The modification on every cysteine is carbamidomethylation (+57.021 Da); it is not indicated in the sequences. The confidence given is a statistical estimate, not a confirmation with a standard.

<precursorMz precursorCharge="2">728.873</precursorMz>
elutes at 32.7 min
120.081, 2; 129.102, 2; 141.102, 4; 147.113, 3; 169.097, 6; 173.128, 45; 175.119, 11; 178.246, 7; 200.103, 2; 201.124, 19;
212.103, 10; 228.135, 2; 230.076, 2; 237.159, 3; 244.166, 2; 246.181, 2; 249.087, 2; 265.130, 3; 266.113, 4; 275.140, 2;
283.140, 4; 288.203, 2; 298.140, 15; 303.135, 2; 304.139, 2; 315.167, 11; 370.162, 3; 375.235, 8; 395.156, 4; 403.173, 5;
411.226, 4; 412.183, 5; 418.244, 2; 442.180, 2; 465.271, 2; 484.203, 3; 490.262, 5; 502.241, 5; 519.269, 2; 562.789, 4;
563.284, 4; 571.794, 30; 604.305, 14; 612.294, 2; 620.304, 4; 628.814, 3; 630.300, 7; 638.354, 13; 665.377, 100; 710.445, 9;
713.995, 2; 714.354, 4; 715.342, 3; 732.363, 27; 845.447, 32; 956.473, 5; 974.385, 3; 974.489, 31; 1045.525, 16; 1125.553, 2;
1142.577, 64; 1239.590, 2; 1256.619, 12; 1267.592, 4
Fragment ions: y1 = 175.119, y2 = 288.203, y3 = 375.235, y4 = 490.262, y5 = 604.305, y6 = 732.363, y7 = 845.447, y8 = 974.489, y9 = 1045.525, y10 = 1142.577, y10++ = 571.794, y11 = 1256.619, y11++ = 628.814, b2 = 201.124, b3 = 315.167, b6 = 612.294, y6-H2O = 714.354, y6-NH3 = 715.342, y8-H2O = 956.473, y10-NH3 = 1125.553, y10-H2O++ = 562.789, y10-NH3++ = 563.284, y11-NH3 = 1239.590, y11-NH3++ = 620.304, b3-NH3 = 298.140, a2 = 173.128, internal PA-CO = 141.102, internal PA = 169.097, internal NP = 212.103, internal IN = 228.135, internal ND = 230.076, internal NPA = 283.140, internal PAEI = 411.226, internal NPAE = 412.183
Possible peptides: {"SINPAEIQNDSLR": "99%"}
Mods: none; Monoisotopic mass: 1455.7318 Da; Bond coverage: 11 of 12; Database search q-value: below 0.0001; Measured neutral mass: 1455.731 Da; Order not shown by the fragments: S1-I2

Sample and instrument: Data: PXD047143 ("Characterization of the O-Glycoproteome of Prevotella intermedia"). The origin of the sample is Prevotella intermedia ATCC 25611 = DSM 20706. The sample: strain: ATCC 25611. The proteins had been digested by trypsin. Acquisition was done on Orbitrap Fusion Lumos.